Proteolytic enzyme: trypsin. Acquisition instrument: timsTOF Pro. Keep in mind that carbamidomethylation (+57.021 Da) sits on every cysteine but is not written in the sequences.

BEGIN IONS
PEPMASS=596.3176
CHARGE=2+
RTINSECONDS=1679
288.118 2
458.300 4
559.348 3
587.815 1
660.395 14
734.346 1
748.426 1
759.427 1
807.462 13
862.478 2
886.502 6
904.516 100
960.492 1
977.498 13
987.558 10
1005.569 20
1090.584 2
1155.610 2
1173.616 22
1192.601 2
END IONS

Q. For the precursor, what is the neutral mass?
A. In daltons, 1190.621, from (m/z − 1.00728) × 2.

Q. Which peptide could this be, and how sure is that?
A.
1) DATPFTTPLTK: near certain, 99%

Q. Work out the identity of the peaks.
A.
- y8+, 904.516
- y9+, 1005.569
- y6+, 660.395
- y7+, 807.462
- y9-H2O+, 987.558
- y8-H2O+, 886.502
- y4+, 458.300
- y5+, 559.348
- b3+, 288.118
- b7+, 734.346

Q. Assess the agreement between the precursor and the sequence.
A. The calculated value is m/z 596.3164, and the resulting error is +2.0 ppm.